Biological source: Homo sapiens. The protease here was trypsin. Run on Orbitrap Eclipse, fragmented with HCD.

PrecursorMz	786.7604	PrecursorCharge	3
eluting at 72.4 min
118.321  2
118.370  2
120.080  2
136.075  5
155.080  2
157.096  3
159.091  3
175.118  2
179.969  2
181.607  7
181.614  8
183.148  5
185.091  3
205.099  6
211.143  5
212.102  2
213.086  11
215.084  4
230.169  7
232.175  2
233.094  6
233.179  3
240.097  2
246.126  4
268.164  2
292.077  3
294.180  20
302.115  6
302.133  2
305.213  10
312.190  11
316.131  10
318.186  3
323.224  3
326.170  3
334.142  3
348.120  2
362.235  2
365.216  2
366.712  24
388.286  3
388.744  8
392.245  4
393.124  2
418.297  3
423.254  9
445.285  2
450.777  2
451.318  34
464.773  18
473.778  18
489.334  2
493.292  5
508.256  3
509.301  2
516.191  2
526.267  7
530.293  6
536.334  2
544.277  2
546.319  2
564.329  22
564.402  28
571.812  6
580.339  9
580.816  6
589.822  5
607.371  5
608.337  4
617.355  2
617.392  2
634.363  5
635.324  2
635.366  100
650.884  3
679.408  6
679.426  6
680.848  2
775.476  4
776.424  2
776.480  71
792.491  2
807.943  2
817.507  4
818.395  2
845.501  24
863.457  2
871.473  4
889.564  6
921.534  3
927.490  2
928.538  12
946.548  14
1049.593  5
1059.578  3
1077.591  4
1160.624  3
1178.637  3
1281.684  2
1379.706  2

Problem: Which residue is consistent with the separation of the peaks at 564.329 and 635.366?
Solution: The gap comes to 71.037. The residue that fits is alanine (A), residue mass 71.037.

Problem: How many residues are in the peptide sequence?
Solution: 16 residues long.

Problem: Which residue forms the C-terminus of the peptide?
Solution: Lysine, written K.

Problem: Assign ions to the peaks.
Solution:
y1: 451.318
y2: 564.402
y3: 679.426
y4: 776.480
y4++: 388.744
y5: 889.564
y5++: 445.285
y6: 1049.593
y8: 1281.684
b1: 392.245
b2: 493.292
b3: 564.329
b4: 635.366
b6: 845.501
b7: 946.548
b8: 1077.591
b9: 1178.637
b3-H2O: 546.319
b4-H2O: 617.355
b7-H2O: 928.538
b8-H2O: 1059.578
b9-H2O: 1160.624
a3: 536.334
a4: 607.371
a6: 817.507
internal PL-CO: 183.148
internal PD-CO: 185.091
internal TM-CO: 205.099
internal PL: 211.143
internal PD: 213.086
internal TM-H2O: 215.084
internal TM: 233.094
internal MC[Carbamidomethyl]: 292.077
internal PLT-H2O: 294.180
internal PLT: 312.190
internal TMT-H2O: 316.131
internal LPD: 326.170
internal TMT: 334.142
internal TMC[Carbamidomethyl]: 393.124
internal PLTMT: 544.277
tag ion: 305.213

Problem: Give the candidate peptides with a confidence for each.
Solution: {"[TMTpro]-STAAPLTMTMC[Carbamidomethyl]LPDLK[TMTpro]": "99%"}

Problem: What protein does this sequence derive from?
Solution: GDP-fucose protein O-fucosyltransferase 1 (POFUT1, Q9H488), residues 273 to 288.